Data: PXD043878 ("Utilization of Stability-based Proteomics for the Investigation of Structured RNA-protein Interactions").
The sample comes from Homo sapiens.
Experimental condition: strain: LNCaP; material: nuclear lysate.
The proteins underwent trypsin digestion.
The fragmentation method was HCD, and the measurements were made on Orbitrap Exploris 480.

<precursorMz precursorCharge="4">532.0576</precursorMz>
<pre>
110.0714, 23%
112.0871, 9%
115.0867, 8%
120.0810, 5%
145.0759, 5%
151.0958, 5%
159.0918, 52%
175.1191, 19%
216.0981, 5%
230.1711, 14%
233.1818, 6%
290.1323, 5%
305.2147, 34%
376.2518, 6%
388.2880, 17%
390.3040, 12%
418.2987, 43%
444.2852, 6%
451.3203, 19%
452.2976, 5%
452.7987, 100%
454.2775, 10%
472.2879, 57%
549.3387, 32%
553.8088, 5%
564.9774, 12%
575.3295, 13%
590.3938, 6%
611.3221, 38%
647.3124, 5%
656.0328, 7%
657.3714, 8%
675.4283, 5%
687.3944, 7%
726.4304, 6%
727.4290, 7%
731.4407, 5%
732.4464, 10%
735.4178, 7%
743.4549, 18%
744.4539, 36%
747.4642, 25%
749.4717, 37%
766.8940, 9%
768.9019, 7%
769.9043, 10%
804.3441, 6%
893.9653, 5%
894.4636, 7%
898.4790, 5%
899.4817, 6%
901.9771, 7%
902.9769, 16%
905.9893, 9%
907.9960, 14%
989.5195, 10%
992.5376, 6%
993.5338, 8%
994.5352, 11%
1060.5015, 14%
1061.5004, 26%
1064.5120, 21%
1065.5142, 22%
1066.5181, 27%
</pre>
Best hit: (tmtpro)-IMWSQRDPSLRK(tmtpro)
Reliability: 0.99
Modifications: a TMTpro tag on the N-terminus and a TMTpro tag on K12
Molecular formula: C82[13C]14H159N23[15N]4O24S
Monoisotopic mass: 2124.2123 Da
Mass error: -5.2 ppm
Share of listed intensity explained: 38%
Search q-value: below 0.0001
Neutral mass: 2124.201 Da
Stretches of unproven order: S4-R6, P8-R11
Peak assignments:
112.09: imm. R-17
159.09: imm. W
305.21: whole tag
390.30: a1
418.30: b1
444.29: y5-17(2+)
451.32: y1
452.80: y5(2+)
454.28: int PSLR
549.34: b2
553.81: b6(2+)
590.39: y2-17
611.32: b7(2+)
687.39: y9-17(2+)
735.42: b3